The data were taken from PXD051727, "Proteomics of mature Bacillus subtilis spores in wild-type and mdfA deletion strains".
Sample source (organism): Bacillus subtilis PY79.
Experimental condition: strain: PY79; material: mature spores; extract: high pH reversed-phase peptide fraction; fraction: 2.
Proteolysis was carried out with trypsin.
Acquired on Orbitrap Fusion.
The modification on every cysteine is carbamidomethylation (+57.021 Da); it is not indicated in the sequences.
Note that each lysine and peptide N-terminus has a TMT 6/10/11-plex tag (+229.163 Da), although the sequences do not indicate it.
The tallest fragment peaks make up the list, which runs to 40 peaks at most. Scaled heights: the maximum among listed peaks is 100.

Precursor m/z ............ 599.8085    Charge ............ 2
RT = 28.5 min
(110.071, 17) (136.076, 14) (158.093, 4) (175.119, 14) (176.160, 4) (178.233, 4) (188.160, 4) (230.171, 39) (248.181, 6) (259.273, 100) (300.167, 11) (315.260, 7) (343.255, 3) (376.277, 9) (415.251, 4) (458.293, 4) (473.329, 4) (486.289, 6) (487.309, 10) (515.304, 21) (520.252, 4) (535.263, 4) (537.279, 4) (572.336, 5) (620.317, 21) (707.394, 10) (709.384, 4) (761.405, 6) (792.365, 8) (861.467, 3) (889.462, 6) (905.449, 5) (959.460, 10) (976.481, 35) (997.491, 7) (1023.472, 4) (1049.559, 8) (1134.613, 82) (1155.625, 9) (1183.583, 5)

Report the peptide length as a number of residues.
The peptide is 8 residues long.

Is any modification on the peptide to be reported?
Reportable modification: yes; oxidation on M4.

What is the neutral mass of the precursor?
1197.602 Da = 2 × (m/z − 1.00728).

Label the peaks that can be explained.
136.076 imm(Y), 158.093 y1-NH3, 175.119 y1, 230.171 whole tag, 315.260 a1, 343.255 b1, 487.309 a3, 515.304 b3, 520.252 y4-NH3, 537.279 y4, 620.317 y5-CH4SO, 761.405 b5-CH4SO, 792.365 y7-CH4SO, 889.462 b6-CH4SO

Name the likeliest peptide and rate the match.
{"LGDM(+15.99)YQAR": "confident"}

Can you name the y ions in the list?
y1 and y4.

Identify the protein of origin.
tRNA (mnm(5)s(2)U34)-methyltransferase (mnmM, O34614), residues 65 to 72 (not unique: other genes encoding it, 1).

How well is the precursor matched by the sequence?
Since the calculated m/z is 599.8080, the error works out to +0.8 ppm.